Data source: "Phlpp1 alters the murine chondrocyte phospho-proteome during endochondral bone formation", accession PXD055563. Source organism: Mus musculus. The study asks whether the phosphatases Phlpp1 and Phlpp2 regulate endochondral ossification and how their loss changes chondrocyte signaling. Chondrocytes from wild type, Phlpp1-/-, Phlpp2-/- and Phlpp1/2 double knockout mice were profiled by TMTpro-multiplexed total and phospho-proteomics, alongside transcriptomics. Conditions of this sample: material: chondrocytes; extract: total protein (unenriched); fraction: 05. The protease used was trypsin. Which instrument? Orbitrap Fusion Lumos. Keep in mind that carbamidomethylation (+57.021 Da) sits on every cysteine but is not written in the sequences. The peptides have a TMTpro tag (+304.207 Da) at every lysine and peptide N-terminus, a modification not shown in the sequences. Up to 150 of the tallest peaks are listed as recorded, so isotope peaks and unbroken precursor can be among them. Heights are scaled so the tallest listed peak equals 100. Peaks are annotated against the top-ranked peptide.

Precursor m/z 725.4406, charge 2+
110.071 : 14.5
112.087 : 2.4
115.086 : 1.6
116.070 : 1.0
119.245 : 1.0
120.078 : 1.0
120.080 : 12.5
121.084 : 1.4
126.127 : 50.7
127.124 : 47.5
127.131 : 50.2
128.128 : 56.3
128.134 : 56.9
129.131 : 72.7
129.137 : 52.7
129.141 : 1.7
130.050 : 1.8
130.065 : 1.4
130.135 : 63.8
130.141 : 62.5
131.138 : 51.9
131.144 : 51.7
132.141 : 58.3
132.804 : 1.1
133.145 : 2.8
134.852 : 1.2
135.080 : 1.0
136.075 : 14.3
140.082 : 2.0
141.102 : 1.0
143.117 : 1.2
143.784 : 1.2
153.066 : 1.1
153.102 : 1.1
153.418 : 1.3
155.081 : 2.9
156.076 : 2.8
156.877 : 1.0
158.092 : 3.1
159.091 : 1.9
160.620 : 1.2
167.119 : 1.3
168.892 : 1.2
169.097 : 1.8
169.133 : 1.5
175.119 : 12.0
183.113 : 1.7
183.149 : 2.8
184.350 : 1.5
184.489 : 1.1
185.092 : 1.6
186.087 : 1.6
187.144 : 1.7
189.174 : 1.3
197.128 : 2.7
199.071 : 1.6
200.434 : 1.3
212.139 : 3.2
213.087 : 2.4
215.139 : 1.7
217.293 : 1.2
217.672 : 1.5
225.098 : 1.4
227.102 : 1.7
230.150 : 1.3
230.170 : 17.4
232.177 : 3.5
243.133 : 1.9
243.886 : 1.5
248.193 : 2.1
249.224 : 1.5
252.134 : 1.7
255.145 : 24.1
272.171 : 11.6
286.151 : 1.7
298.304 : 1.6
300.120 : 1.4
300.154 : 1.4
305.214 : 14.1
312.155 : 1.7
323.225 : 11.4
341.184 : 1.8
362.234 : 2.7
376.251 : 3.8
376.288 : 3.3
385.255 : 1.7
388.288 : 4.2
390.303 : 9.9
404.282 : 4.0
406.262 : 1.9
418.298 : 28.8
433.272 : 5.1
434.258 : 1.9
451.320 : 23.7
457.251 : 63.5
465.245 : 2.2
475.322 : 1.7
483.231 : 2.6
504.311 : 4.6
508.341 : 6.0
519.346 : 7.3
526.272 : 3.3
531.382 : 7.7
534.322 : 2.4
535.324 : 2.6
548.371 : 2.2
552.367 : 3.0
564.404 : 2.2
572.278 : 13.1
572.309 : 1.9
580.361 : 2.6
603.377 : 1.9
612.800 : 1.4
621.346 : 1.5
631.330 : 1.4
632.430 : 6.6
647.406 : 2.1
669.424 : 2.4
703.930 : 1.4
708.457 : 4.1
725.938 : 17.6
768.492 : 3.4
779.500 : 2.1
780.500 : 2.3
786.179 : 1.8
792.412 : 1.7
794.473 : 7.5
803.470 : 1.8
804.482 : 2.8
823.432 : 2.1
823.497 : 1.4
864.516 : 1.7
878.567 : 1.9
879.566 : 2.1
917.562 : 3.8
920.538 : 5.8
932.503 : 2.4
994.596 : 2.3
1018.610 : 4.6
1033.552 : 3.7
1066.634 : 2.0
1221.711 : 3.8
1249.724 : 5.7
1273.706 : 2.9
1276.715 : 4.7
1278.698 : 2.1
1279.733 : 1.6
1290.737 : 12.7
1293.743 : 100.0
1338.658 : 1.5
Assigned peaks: 175.119 -> y_1, 272.171 -> y_2, 385.255 -> y_3, 803.470 -> y_7, 433.272 -> b_1, 534.322 -> b_2, 647.406 -> b_3, 794.473 -> b_4, 158.092 -> y_1-NH3, 255.145 -> y_2-NH3, 112.087 -> R-NH3 immonium, 120.080 -> F immonium, 305.214 -> intact tag, 126.127 -> tag reporter, 127.124 -> tag reporter, 127.131 -> tag reporter, 128.128 -> tag reporter, 128.134 -> tag reporter, 129.131 -> tag reporter, 129.137 -> tag reporter, 129.141 -> tag reporter, 130.135 -> tag reporter, 130.141 -> tag reporter, 131.138 -> tag reporter, 131.144 -> tag reporter, 132.141 -> tag reporter, 133.145 -> tag reporter, 121.084 -> F immonium 13C
Proposed peptide: QTLFITGLPR - 0.90
Modified residues: only the fixed ones
Calculated mass: 1448.8676 Da
Explained intensity: 57%
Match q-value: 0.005
Protein match: Mechanosensitive cation channel TMEM63A (Tmem63a, Q91YT8)
Residues the ladder does not order: I5-G7